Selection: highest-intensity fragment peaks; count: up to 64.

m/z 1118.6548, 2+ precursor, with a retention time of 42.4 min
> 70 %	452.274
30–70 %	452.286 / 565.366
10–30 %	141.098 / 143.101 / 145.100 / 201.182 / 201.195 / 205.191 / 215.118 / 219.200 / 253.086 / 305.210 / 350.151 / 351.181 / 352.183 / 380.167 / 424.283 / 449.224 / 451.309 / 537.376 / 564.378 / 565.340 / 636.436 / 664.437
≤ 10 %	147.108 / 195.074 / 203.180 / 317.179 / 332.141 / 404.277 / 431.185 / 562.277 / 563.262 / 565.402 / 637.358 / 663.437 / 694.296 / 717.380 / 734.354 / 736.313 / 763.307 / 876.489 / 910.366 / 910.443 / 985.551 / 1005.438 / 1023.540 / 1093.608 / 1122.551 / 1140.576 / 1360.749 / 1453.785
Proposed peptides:
#1 [iTRAQ8plex]-FLVPDHVNMSELVK[iTRAQ8plex] 90%
PTMs: an iTRAQ 8-plex tag on the N-terminus and an iTRAQ 8-plex tag on K14 | Molecular formula: C88[13C]14H166N24[15N]2O27S | Calculated monoisotopic mass: 2235.2547 Da | Cleavages seen: 4 of 13 | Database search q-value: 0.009 | Protein: Microtubule-associated protein 1 light chain 3 alpha (Map1lc3a, Q6XVN8) | Protein positions: 52-65 | Organism: Rattus norvegicus | Residues the ladder does not order: P4-D5, H6-K14
Fragment ions: cleaved tag (305.210), a1 (424.283), b1 (452.286), a2 (537.376), b2 (565.366), a3 (636.436), b3 (664.437), int PDHVNM (694.296), y9 (1360.749)

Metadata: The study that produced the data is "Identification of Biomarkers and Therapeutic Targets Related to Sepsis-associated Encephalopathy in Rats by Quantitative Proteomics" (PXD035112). The sample analysed here came from Rattus norvegicus. Sample conditions: strain: Sprague-Dawley; material: whole brain tissue; time: 24 h after surgery; mixed groups: cecal ligation and puncture sepsis and sham surgery. Protease for the digest: trypsin. Instrument | TripleTOF 5600.